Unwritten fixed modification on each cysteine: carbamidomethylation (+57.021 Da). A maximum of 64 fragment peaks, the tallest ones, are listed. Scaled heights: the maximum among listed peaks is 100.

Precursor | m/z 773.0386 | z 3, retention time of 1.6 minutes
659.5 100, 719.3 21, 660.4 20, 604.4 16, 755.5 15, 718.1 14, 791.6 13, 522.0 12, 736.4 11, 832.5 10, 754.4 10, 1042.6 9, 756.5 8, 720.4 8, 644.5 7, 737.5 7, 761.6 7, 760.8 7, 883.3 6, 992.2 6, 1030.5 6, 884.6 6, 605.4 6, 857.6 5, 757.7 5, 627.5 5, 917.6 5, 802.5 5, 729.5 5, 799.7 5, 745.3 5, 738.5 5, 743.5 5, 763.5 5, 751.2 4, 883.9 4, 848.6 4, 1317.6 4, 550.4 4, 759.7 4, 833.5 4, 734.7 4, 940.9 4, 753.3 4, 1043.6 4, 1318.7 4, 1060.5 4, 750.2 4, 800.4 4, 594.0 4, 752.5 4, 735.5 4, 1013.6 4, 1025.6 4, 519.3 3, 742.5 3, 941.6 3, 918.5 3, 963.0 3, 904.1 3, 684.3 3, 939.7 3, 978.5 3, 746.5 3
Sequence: GDTYNGQFFTSGPLIDGVLGMK, probability 0.99
Modifications: none
Theoretical neutral mass: 2316.1096 Da
Share of listed intensity explained: 33%
Bonds covered: 10 of 21
What each peak is:
y6: 604.4
y7: 719.3
y8: 832.5
y10: 1042.6
y10^2+: 522.0
y11^2+: 550.4
y12^2+: 594.0
y13^2+: 644.5
y14^2+: 718.1
y15^2+: 791.6
y17^2+: 883.9
b7: 736.4
b8: 883.3
b9: 1030.5
y10-17: 1025.6
y6 isotope: 605.4
y7 isotope: 720.4
y8 isotope: 833.5
y10 isotope: 1043.6

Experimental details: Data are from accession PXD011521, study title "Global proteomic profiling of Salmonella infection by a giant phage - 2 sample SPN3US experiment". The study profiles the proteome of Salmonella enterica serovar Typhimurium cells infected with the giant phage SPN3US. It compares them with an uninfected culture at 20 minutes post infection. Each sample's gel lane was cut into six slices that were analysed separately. Digestion: trypsin. The peptides were measured on LTQ Orbitrap Velos. Fragment tolerance: 0.5 m/z.